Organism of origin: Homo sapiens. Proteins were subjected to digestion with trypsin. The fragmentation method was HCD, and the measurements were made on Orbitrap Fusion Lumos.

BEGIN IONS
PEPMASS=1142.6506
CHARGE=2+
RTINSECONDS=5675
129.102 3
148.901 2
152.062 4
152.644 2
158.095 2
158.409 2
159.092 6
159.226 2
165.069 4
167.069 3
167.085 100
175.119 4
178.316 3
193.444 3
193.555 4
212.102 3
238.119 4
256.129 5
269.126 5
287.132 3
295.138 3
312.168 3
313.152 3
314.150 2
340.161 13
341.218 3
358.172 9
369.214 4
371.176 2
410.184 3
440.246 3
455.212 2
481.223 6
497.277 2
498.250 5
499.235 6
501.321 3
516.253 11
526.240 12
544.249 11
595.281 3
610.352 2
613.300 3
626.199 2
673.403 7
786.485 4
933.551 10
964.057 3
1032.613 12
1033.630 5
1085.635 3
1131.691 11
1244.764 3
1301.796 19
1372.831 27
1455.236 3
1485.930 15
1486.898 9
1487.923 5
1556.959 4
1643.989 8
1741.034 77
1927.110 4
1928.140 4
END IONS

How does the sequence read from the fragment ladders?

For the precursor at m/z 1142.6506 in charge state 2+, the neutral mass is 2283.287 Da.

y ions, from the C-terminus, starting at water plus a proton (19.018):
y1 175.119: +156.101 = R
y? 501.321: +326.202 = residues not identified by this step
y? 673.403: +172.082 = tentatively A + T, order unknown
y? 786.485: +113.082 = L/I
y? 933.551: +147.066 = F
y? 1032.613: +99.062 = V
y? 1131.691: +99.078 = V
y? 1244.764: +113.073 = L/I
y? 1301.796: +57.032 = G
y? 1372.831: +71.035 = A
y? 1485.930: +113.099 = L/I
y? 1556.959: +71.029 = A
y? 1643.989: +87.030 = S
y? 1741.034: +97.045 = P
y? 1927.110: +186.076 = W
From the last y ion to the whole peptide (MH+): 357.18 = residues not identified by this step

b ions, from the N-terminus, starting at a proton (1.007):
b? 287.132: +286.125 = residues not identified by this step
b? 358.172: +71.040 = A
b? 544.249: +186.077 = W

The steps fix [gap 286.125]AWPSALAGLVVFL[gap 172.082][gap 326.202]R, where a mass stands for residues that they leave open. L is written for L/I.

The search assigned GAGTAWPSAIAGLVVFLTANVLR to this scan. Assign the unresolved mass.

286.125 Da is GAGT, whose residues add up to 286.128.
172.082 Da is TA, whose residues add up to 172.085.
326.202 Da is NVL, whose residues add up to 326.195.
The whole peptide comes to 2283.274 Da, against 2283.287 measured.

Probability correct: 90%
Matched peaks:
mz,ion
175.119,y1
501.321,y4
673.403,y6
786.485,y7
933.551,y8
1032.613,y9
1131.691,y10
1244.764,y11
1301.796,y12
1372.831,y13
1485.930,y14
1556.959,y15
1643.989,y16
1741.034,y17
1927.110,y18
964.057,y18²⁺
287.132,b4
358.172,b5
544.249,b6
269.126,b4-H2O
340.161,b5-H2O
526.240,b6-H2O
158.095,a3
516.253,a6
238.119,PSA-H2O internal
256.129,PSA internal
341.218,AGLV internal
369.214,PSAI internal
159.092,immonium W